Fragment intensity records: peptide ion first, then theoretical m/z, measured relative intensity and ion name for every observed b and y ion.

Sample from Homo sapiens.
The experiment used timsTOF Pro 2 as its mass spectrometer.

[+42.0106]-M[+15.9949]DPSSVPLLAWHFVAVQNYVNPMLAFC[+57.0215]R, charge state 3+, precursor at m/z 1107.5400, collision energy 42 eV
885.402	50	b8
1107.538	100	b19++
1107.544	88	y9
1126.548	64	y18++
1162.067	96	y19++
1218.609	71	y20++

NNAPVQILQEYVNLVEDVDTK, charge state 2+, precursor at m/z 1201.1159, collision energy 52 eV
229.093	71	b2
300.130	100	b3
363.187	43	y3
462.256	70	y4
577.283	78	y5
624.310	41	b6
706.325	30	y6
737.394	16	b7
805.394	24	y7
850.478	39	b8
918.478	14	y8
1032.521	38	y9
1107.579	25	b10
1131.589	16	y10
1294.652	36	y11
1596.838	53	b14

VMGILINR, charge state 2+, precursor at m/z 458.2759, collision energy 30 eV
401.222	6	b4
402.246	9	y3
515.330	7	y4
627.390	4	b6
628.414	6	y5
685.436	100	y6
816.476	22	y7

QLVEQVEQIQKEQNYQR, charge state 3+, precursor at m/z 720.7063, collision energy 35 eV
242.150	31	b2
341.218	48	b3
466.241	13	y3
470.261	43	b4
483.244	69	y7++
580.284	61	y4
598.320	38	b5
603.815	87	y9++
662.367	92	b11++
667.844	87	y10++
708.342	34	y5
732.365	53	y11++
781.900	52	y12++
826.430	38	b7
837.385	41	y6
845.929	49	y13++
847.939	35	b14++
910.450	100	y14++
929.471	15	b15++
954.489	40	b8
959.984	40	y15++
965.480	24	y7
1016.527	62	y16++
1093.538	40	y8
1206.623	43	y9
1694.871	6	b14

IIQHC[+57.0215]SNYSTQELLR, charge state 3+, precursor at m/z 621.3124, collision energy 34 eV
326.665	32	b5++
370.181	24	b6++
401.287	21	y3
492.293	34	b4
505.269	3	y8++
508.735	35	b8++
530.330	29	y4
552.251	32	b9++
602.774	40	b10++
652.324	33	b5
658.388	55	y5
739.356	26	b6
754.352	28	y12++
759.436	51	y6
846.468	100	y7
853.398	70	b7
1009.531	14	y8
1016.462	21	b8
1103.494	10	b9
1123.574	26	y9

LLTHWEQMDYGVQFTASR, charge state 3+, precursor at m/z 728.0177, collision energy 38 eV
262.151	12	y2
333.188	13	y3
355.185	15	y6++
404.719	13	y7++
434.236	26	y4
454.735	7	b7++
465.282	13	b4
514.762	15	y9++
520.255	10	b8++
577.769	19	b9++
581.304	100	y5
651.361	13	b5
659.300	6	b10++
687.811	14	b11++
709.363	78	y6
737.345	12	b12++
780.404	23	b6
808.431	24	y7
865.453	35	y8
908.462	27	b7
1028.516	8	y9
1034.981	9	y17++
1039.503	9	b8
1143.543	3	y10
1154.530	14	b9
1274.583	4	y11
1317.593	7	b10
1374.615	9	b11
1473.683	1	b12

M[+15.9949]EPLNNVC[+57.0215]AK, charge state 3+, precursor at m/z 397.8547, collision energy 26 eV
277.085	51	b2
409.713	62	y7++
487.222	68	b4
591.292	59	y5
705.335	100	y6
715.308	7	b6
818.419	65	y7

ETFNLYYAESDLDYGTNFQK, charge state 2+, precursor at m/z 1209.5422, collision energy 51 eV
422.240	73	y3
492.209	70	b4
536.283	84	y4
605.293	74	b5
637.330	52	y5
694.352	58	y6
768.356	8	b6
857.415	100	y7
931.420	43	b7
972.442	50	y8
1002.457	70	b8
1085.526	83	y9
1131.499	43	b9
1200.553	8	y10
1287.585	50	y11
1333.558	8	b11
1416.628	30	y12
1487.665	69	y13
1650.728	59	y14

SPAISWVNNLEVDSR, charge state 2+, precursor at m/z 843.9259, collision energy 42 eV
256.129	24	b3
262.151	76	y2
369.213	45	b4
377.178	57	y3
456.245	95	b5
476.246	56	y4
605.289	30	y5
642.325	74	b6
718.373	25	y6
741.393	33	b7
832.416	41	y7
855.436	11	b8
946.459	86	y8
969.479	7	b9
1045.527	100	y9
1082.563	22	b10
1231.607	37	y10
1310.674	12	b12
1318.639	100	y11
1425.701	16	b13
1431.723	20	y12

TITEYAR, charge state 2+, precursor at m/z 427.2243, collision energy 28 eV
246.156	64	y2
409.219	80	y3
538.262	50	y4
639.310	100	y5
752.394	17	y6

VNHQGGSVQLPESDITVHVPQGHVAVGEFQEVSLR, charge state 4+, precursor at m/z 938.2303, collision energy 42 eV
474.303	78	y4
876.955	79	y16++
907.438	65	b9
949.971	41	b18++
1020.522	100	b10
1112.061	73	b21++
1163.605	7	y10

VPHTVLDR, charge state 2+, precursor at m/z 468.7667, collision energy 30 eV
290.146	30	y2
403.230	25	y3
534.303	21	b5
740.405	100	y6
837.458	9	y7